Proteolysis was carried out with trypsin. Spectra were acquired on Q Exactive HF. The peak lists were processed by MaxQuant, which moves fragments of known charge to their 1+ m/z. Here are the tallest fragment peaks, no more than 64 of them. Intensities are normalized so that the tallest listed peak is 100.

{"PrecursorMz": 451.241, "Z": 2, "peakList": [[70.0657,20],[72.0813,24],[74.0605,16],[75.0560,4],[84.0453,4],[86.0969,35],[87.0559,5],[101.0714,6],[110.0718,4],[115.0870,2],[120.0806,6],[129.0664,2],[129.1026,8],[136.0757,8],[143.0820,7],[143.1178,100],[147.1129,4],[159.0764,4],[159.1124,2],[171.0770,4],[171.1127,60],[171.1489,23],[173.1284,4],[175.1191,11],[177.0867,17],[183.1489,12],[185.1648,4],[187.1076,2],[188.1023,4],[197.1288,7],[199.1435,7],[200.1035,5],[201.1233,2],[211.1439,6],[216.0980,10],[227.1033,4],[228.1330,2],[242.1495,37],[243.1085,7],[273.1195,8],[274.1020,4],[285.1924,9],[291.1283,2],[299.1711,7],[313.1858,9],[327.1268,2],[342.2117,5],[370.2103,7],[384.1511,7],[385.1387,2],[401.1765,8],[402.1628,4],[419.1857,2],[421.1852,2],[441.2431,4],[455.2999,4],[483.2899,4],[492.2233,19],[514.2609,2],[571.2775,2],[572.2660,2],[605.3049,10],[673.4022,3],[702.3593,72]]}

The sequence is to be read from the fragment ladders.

The precursor ion (m/z 451.241, charge 2+) has a neutral mass of 900.467 Da.

The y ladder begins at 19.018 (water plus a proton) and is read from the C-terminus:
y2 177.0867: +158.0689 = a gap (could be A + S, or G + T, in either order)
y3 291.1283: +114.0416 = N
y4 419.1857: +128.0574 = Q
Step from the last y ion to MH+: 482.29 = unidentified residues

The b-ion series, read from the N-terminus, with a start of 1.007 (one proton):
b2 171.1127: +170.1054 = a gap (could be A + V, or G + L/I, in either order)
b3 242.1495: +71.0368 = A
b4 313.1858: +71.0363 = A
b5 370.2103: +57.0245 = G
b6 483.2899: +113.0796 = L/I

Partial sequence: <gap 170.1054>AAGLQN<gap 158.0689>. I and L are not distinguished.

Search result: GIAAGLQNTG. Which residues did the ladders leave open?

The gap of 170.1054 is GI, calculated 170.106.
The gap of 158.0689 is TG, calculated 158.069.
The whole peptide comes to 900.466 Da, against 900.467 measured.

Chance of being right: 99%
Peak identities: 74.0605 -> imm(T), 84.0453 -> imm(Q-NH3), 86.0969 -> imm(L/I), 87.0559 -> imm(N), 101.0714 -> imm(Q), 115.0870 -> int(AA-CO), 129.0664 -> int(AG), 143.0820 -> int(AA), 143.1178 -> a2, 159.0764 -> y2-H2O, 171.1127 -> b2, 177.0867 -> y2, 188.1023 -> int(NT-CO), 200.1035 -> int(AAG), 216.0980 -> int(NT), 242.1495 -> b3, 243.1085 -> int(QN), 273.1195 -> y3-H2O, 274.1020 -> y3-NH3, 285.1924 -> a4, 291.1283 -> y3, 299.1711 -> int(GLQ), 313.1858 -> b4, 342.2117 -> a5, 370.2103 -> b5, 401.1765 -> y4-H2O, 402.1628 -> y4-NH3, 419.1857 -> y4, 455.2999 -> a6, 483.2899 -> b6, 514.2609 -> y5-H2O, 571.2775 -> y6-H2O, 572.2660 -> y6-NH3